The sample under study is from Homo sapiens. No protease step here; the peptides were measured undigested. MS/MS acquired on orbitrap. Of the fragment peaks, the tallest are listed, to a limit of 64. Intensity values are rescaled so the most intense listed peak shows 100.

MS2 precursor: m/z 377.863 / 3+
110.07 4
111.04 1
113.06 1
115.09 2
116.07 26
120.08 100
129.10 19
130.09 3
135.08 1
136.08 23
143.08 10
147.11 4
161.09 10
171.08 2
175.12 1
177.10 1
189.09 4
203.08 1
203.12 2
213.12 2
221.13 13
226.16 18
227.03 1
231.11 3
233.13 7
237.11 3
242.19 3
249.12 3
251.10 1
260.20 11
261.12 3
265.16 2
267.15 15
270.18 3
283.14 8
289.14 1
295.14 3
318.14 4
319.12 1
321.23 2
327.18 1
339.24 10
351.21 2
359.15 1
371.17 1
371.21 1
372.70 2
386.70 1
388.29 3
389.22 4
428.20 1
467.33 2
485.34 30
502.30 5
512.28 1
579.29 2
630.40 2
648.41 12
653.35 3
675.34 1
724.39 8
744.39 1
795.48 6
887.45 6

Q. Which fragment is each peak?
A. 120.08 [imm(F)], 116.07 [y1], 136.08 [imm(Y)], 724.39 [y6], 233.13 [internal-PY-CO], 887.45 [y7], 110.07 [imm(H)], 653.35 [y5], 261.12 [internal-PY], 213.12 [y2], 386.70 [b6++], 327.18 [y5++], 512.28 [internal-AHRF]

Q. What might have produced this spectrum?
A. FPYAHRFPP
ID confidence: 0.99
Alternatives: none in contention
Probable second peptide in the scan: STFFYPKLK (3+), giving 147.11 [y1], 189.09 [b2], 260.20 [y2], 388.29 [y3], 485.34 [y4], 648.41 [y5], 795.48 [y6]